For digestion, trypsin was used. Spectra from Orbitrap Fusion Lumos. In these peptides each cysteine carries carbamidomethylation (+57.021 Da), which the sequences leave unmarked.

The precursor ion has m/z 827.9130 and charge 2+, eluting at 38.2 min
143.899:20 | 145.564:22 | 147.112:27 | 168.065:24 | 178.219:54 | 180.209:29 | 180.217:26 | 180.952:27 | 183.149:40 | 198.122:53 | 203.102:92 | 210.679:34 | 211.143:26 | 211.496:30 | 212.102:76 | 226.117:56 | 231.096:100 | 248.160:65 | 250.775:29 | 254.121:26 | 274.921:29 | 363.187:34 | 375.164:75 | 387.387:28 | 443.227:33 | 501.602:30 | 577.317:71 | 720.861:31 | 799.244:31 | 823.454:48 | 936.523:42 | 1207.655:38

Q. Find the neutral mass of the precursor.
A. 1653.811 Da, from (m/z − 1.00728) × 2.

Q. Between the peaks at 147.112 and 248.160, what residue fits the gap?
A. They sit 101.048 apart, and that matches threonine (T) (residue mass 101.048).

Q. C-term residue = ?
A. K = lysine.

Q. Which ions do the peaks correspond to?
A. 147.112 y1, 203.102 a2, 231.096 b2, 248.160 y2, 363.187 y3, 375.164 int PNY, 577.317 y5, 823.454 y7

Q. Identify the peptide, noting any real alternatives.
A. TENPNYLFVTIDTK
ID confidence: 0.99

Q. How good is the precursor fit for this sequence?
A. Calculated m/z: 827.9198; error: -8.2 ppm.

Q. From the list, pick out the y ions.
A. y1, y2, y3, y5 and y7.

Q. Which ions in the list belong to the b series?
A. b2.